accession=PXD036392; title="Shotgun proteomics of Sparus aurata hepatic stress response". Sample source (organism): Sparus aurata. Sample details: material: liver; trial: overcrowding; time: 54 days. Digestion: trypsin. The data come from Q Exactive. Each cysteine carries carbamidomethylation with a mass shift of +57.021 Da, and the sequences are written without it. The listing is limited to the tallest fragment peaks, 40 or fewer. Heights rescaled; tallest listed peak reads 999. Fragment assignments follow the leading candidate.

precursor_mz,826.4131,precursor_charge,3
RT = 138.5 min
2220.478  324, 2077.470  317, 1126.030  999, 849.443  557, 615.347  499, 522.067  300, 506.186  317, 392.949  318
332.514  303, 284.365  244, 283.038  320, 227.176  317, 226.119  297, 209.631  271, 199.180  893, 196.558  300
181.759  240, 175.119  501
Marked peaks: {"y1 +R": 175.12, "y5": 615.35, "y7 +SF": 849.44, "y18(2+)": 1126.03, "b2 +LL": 227.18, "a2": 199.18}
Leading candidate: LLNFMTARDQFYQSFTPEIR
Confidence in the match: possible, 60%
Neutral mass: 2476.217 Da